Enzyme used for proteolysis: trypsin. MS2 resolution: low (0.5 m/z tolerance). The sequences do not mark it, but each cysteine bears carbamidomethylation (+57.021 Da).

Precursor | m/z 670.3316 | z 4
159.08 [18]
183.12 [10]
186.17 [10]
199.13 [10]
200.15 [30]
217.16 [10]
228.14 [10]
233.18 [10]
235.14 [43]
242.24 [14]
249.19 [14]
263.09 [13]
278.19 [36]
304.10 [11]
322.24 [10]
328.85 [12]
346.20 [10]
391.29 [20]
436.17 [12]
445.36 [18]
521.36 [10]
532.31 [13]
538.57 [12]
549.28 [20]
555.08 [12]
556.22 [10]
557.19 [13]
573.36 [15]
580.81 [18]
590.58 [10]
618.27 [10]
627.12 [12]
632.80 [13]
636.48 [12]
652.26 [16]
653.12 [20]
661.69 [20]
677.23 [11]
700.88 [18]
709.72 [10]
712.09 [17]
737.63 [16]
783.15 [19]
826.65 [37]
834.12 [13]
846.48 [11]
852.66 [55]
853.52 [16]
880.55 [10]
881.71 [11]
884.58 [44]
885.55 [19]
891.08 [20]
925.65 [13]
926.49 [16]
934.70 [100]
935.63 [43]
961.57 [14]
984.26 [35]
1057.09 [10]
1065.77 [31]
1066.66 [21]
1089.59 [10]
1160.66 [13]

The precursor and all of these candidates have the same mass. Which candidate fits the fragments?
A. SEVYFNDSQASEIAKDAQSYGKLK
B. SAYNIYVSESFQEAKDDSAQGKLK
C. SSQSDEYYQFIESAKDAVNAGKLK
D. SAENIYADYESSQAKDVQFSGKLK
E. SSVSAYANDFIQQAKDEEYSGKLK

Choice B, SAYNIYVSESFQEAKDDSAQGKLK. b and y ions with a match: 3 for A, 19 for B, 2 for C, 4 for D and 2 for E.

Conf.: near certain
Interpreted peaks:
y17++	934.70
y15++	826.65
y18++	984.26
y19++	1065.77
y16++	891.08
b5	549.28
y14++	783.15
y11++	580.81
y4	445.36
b2	159.08
y5	573.36
y9	961.57
y2-H2O	242.24
y11	1160.66
b5-NH3	532.31
b4	436.17
b3-H2O	304.10
y8	846.48
y13++	709.72
b3	322.24
y10	1089.59